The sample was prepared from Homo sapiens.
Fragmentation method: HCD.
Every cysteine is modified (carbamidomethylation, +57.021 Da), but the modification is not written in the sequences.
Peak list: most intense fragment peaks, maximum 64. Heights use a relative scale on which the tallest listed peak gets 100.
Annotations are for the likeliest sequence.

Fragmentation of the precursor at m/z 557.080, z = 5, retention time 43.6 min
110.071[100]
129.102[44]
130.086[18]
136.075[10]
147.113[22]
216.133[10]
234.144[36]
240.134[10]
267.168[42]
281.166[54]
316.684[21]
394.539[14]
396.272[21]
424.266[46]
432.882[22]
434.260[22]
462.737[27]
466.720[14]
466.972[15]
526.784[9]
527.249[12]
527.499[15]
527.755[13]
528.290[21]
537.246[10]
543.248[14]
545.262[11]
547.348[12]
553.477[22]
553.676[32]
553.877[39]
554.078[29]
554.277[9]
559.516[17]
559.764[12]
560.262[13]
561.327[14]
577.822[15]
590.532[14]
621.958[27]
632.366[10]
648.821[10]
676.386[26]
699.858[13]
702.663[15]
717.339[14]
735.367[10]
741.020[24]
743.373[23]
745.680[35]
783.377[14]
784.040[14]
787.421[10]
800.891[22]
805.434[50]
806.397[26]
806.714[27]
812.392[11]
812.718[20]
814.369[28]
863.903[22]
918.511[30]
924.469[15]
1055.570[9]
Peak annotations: 147.113 [y(1)], 234.144 [y(2)], 434.260 [y(4)], 547.348 [y(5)], 676.386 [y(6)], 805.434 [y(7)], 918.511 [y(8)], 1055.570 [y(9)], 528.290 [y(9)(2+)], 577.822 [y(10)(2+)], 699.858 [y(12)(2+)], 743.373 [y(13)(2+)], 800.891 [y(14)(2+)], 717.339 [y(18)(3+)], 741.020 [y(19)(3+)], 424.266 [b(4)], 561.327 [b(5)], 281.166 [b(5)(2+)], 632.366 [b(6)], 316.684 [b(6)(2+)], 924.469 [b(8)], 462.737 [b(8)(2+)], 526.784 [b(9)(2+)], 394.539 [b(10)(3+)], 648.821 [b(11)(2+)], 432.882 [b(11)(3+)], 814.369 [b(14)(2+)], 543.248 [b(14)(3+)], 863.903 [b(15)(2+)], 621.958 [b(16)(3+)], 702.663 [b(18)(3+)], 745.680 [b(19)(3+)], 783.377 [b(20)(3+)], 812.392 [b(21)(3+)], 129.102 [y(1)-18], 130.086 [y(1)-17], 216.133 [y(2)-18], 787.421 [y(7)-18], 396.272 [a(4)], 553.477 [prec-18(5+)], 553.676 [prec-17(5+)], 110.071 [imm(H)], 136.075 [imm(Y)], 553.877 [prec-17(5+)+i], 554.078 [prec-17(5+)+2i], 554.277 [prec-17(5+)+3i]
Shortlist:
- RPGLHAYEKEDSDEVHLEELSLSK	99%
Intensity explained: 79% | Protein: Lymphocyte-specific protein 1 (LSP1, P33241) | Neutral mass: 2780.364 Da | Order not shown by the fragments: R1-L4, Y7-E8, D13-E14